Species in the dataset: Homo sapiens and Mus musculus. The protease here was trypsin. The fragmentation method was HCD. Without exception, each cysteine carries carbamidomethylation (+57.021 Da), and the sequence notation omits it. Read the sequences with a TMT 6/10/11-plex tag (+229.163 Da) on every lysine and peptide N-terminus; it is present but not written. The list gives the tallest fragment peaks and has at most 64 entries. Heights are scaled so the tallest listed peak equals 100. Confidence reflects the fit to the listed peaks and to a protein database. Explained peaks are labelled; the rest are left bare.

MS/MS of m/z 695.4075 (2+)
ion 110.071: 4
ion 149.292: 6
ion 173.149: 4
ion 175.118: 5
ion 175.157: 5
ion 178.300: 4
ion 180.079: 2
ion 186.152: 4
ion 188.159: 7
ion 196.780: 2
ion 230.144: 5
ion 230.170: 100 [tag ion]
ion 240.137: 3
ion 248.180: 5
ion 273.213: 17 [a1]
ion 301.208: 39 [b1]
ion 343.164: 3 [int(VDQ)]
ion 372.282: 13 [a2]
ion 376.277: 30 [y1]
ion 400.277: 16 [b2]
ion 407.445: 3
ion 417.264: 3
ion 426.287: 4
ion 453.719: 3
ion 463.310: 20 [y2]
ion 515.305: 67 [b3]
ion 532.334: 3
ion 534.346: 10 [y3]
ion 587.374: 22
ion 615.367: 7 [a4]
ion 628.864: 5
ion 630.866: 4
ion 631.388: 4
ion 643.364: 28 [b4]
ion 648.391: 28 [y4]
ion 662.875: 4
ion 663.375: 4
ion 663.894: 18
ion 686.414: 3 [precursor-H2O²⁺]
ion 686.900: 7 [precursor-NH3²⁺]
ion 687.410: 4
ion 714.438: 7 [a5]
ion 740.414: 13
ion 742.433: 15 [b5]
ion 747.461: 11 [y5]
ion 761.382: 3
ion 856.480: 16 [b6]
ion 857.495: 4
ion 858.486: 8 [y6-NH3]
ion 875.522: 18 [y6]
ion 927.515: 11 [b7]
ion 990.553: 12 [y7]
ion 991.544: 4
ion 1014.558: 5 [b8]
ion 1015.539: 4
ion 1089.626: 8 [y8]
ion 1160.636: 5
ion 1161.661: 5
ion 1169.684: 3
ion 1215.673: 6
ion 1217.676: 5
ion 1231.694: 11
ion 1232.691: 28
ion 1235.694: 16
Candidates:
1. AVDQVNASK, 0.99
Precursor error: -1.8 ppm; Explained intensity: 67%; Backbone bonds with an ion: 8 of 8; Protein match: Coiled-coil domain-containing protein 92 (Ccdc92, Q8VDN4); Taxon: Mus musculus